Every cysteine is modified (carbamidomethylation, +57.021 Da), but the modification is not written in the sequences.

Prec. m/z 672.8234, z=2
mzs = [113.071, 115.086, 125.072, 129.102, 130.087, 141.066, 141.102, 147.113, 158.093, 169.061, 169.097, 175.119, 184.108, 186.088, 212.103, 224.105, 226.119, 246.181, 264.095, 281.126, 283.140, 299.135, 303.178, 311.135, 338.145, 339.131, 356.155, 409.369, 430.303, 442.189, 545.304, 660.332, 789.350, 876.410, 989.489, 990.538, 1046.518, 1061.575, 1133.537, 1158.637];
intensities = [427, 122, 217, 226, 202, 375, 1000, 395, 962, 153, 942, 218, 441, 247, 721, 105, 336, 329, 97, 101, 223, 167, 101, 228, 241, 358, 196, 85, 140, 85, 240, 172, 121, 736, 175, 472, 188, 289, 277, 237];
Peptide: [Delta:H(2)C(2)]-ANSGLSEDEIQR
Match probability: 85%
Competing matches: none of these, probability 15%
Modified residues: an acetaldehyde adduct on the N-terminus
Mass error: +0.4 ppm
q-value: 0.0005
Protein match: Chaperone protein DnaK (dnaK, Q0K757)
Location: 504-515
Species: Cupriavidus necator
Measured neutral mass: 1343.632 Da
Assignments: 158.09 = y1-NH3+; 175.12 = y1+; 184.11 = a2+; 212.10 = b2+; 281.13 = b3-H2O+; 299.14 = b3+; 303.18 = y2+; 338.15 = b4-H2O+; 339.13 = b4-NH3+; 356.16 = b4+; 545.30 = y4+; 660.33 = y5+; 876.41 = y7+; 989.49 = y8+; 1046.52 = y9+; 1133.54 = y10+

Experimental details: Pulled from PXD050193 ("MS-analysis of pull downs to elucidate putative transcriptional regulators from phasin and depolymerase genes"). The sample was taken from Cupriavidus necator H16. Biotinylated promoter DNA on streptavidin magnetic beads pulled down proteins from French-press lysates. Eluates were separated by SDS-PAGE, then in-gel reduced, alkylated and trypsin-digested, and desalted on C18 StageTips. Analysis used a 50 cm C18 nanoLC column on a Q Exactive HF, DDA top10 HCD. Experimental condition: strain: Re2058/pCB113 (derived from H16); material: promoter pull-down eluate from crude protein extract; medium: mineral salts medium with canola oil and urea; treatment: promoter DNA pull-down. Digestion: trypsin. Data acquired on Q Exactive HF. These are deconvoluted peaks, so an ion of higher charge, the precursor included, can appear at its 1+ m/z.